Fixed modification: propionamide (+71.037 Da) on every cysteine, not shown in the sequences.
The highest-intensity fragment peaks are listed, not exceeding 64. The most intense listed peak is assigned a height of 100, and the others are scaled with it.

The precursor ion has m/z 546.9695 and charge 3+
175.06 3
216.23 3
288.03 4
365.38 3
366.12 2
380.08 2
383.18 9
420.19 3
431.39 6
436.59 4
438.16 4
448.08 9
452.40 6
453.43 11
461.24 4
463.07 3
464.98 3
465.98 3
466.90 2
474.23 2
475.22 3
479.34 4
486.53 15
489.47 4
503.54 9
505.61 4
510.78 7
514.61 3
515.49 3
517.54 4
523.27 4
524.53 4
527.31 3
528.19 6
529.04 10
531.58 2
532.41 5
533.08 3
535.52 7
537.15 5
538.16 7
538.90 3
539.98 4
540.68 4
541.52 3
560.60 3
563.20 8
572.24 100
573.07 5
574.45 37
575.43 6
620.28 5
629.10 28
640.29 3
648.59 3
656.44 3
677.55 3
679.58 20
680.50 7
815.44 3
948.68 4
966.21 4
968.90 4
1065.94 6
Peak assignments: b4 383.18, y12^3+ 453.43, y8^2+ 465.98, b5-18 479.34, y13^3+ or y4-17 486.53, y4 503.54, y10-18^2+ 563.20, y10^2+ 572.24, y5 574.45, y5 isotope 575.43, y11^2+ 629.10, y12^2+ 679.58
Peptide matches:
1. [Gln->pyro-Glu]-QAVTNPDRTVASIKR, 99%
Elemental formula: C69H119N23O23
Precursor error: +1.1 ppm
Protein: Chaperone protein DnaK (dnaK, A0A4P9CEY8)
Protein positions: 59-73
Taxon: Eubacterium maltosivorans
Neutral mass: 1637.887 Da

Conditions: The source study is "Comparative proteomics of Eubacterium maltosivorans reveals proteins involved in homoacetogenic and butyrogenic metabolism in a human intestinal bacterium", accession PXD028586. Derived from Eubacterium maltosivorans. The sample: material: cells; time: late exponential phase. The enzyme used for digestion was trypsin. These are CID spectra acquired on LTQ Orbitrap. Fragment masses are of low resolution, good to about 0.5 m/z.